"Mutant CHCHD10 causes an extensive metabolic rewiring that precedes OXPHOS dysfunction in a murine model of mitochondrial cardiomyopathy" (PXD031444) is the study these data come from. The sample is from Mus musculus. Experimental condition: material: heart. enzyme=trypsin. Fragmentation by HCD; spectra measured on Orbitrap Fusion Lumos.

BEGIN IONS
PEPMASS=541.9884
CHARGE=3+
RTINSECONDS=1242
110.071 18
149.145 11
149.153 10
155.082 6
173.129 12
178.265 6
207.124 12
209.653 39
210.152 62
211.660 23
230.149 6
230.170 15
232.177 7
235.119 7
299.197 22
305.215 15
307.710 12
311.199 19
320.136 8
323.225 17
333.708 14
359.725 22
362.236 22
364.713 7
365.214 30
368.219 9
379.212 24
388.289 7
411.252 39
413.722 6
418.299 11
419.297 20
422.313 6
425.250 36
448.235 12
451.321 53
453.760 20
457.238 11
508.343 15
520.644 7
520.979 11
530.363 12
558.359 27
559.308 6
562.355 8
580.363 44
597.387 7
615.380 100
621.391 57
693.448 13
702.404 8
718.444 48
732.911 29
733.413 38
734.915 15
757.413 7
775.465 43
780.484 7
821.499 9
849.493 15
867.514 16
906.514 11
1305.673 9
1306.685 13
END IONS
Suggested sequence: (tmtpro)-GPVGPHGPP(ox)GK(tmtpro)
Chance of being right: 90%
Chemical formula: C61[13C]14H120N16[15N]4O19 | Share of listed intensity explained: 46% | Precursor neutral mass: 1622.943 Da | Order not shown by the fragments: P2-V3, P5-H6
Ions assigned:
- immonium H, 110.071
- int GP, 155.082
- int PH-CO, 207.124
- int PH, 235.119
- whole tag, 305.215
- y3 2+, 311.199
- y4 2+, 359.725
- b1, 362.236
- b6 2+, 425.250
- y1, 451.321
- b7 2+, 453.760
- y2, 508.343
- a3, 530.363
- b3, 558.359
- b4, 615.380
- y3, 621.391
- y4, 718.444
- y5, 775.465
- a6, 821.499
- b6, 849.493
- b7, 906.514